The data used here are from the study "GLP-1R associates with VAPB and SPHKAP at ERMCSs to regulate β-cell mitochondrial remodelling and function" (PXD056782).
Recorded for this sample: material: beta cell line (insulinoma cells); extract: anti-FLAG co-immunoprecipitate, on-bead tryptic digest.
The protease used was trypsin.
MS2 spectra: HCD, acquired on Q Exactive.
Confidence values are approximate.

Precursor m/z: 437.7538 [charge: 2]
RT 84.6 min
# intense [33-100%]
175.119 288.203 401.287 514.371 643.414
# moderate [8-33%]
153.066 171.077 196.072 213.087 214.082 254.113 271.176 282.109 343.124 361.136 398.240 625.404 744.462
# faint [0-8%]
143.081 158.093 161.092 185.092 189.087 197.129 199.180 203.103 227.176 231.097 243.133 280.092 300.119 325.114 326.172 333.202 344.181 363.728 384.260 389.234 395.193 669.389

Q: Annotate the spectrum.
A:
175.119 y_1
288.203 y_2
401.287 y_3
514.371 y_4
361.136 b_4
158.093 y_1-NH3
271.176 y_2-NH3
384.260 y_3-NH3
343.124 b_4-H2O
199.180 int(LL-CO)
227.176 int(LL)

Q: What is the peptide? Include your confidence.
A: ADSSLLLR (confidence 98%)

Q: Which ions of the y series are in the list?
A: y1, y2, y3 and y4.